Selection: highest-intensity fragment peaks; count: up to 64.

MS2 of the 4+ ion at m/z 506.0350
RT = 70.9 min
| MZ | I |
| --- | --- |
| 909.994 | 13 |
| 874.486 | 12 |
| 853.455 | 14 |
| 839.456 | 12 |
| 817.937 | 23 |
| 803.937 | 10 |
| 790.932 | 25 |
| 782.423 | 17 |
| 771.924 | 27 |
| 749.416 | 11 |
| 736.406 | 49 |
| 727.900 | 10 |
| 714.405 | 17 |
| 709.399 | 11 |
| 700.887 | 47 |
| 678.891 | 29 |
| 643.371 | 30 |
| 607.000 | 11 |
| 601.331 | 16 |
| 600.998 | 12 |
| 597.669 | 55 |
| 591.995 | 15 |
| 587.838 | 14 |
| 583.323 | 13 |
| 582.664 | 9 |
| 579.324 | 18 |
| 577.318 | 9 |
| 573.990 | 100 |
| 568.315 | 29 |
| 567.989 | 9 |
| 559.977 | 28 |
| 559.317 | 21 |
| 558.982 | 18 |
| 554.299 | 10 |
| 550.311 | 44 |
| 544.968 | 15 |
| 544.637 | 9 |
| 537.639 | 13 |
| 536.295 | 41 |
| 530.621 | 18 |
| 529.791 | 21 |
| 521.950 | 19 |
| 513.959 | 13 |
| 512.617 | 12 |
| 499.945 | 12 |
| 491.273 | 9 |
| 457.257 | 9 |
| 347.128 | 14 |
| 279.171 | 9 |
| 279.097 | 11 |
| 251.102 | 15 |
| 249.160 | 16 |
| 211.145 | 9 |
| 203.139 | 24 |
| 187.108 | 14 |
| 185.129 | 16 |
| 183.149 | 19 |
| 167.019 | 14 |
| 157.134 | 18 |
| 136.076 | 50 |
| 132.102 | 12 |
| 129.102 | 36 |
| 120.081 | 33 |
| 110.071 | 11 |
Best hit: GFRRLTPTEVKDYLAAIA
Conf.: high, 90%
Mods: none
Elemental formula: C92H149N25O26
Mass error: +0.2 ppm
From protein: Proteasome subunit alpha type-2 (PSMA2, P25787)
Residues: 217-234
Species: Homo sapiens
Precursor neutral mass: 2020.111 Da
Assignments: 203.139: y2, 529.791: b9++, 579.324: b10++, 643.371: b11++, 700.887: b12++, 782.423: b13++, 521.950: b13+++, 874.486: b15++, 583.323: b15+++, 909.994: b16++, 607.000: b16+++, 185.129: y2-H2O, 714.405: b6-NH3, 120.081: immonium F, 136.076: immonium Y

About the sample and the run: Species listed for the study: Escherichia coli and Homo sapiens. Sample details: strain: A549; material: cells. The spectra come from peptides that were not subjected to protease digestion. Instrument: Orbitrap Exploris 480, HCD.